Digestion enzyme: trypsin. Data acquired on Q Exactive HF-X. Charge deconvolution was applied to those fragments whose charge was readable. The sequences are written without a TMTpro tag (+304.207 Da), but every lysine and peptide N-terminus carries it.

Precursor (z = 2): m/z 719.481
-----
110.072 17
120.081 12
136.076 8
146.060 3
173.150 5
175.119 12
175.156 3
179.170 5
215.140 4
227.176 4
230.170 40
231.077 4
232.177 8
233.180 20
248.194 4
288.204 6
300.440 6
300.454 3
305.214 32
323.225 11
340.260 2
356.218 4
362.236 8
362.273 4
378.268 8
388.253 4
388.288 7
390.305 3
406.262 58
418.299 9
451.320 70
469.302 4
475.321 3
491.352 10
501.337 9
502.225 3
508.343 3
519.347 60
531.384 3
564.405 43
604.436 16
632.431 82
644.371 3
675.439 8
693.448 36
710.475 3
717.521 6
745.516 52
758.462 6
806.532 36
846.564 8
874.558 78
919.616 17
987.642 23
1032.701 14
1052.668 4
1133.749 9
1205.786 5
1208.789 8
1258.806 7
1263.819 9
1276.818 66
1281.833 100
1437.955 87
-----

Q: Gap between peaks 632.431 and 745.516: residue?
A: The interval measures 113.085 and matches leucine or isoleucine (L/I), residue mass 113.084.

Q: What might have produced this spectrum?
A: ITLLELK (0.99)

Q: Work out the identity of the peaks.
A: 1437.955: p, 632.431: b3, 874.558: b5, 451.320: y1, 519.347: b2, 745.516: b4, 564.405: y2, 806.532: y4, 693.448: y3, 305.214: intact tag, 987.642: b6, 919.616: y5, 604.436: a3, 491.352: a2, 418.299: b1, 501.337: b2-18, 846.564: a5, 675.439: y3-18, 717.521: a4, 356.218: internal LLE, 227.176: internal LL, 469.302: internal LLEL, 215.140: internal TL, 390.305: a1, 710.475: p-18^2

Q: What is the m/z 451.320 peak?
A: mz=451.320; ion=y1; description=the last residue (K), charge 1+

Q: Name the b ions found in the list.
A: b1, b2, b3, b4, b5 and b6.

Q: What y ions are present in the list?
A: y1, y2, y3, y4 and y5.

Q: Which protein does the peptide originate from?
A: THAP domain-containing protein 5 (THAP5, Q7Z6K1), residues 345 to 351.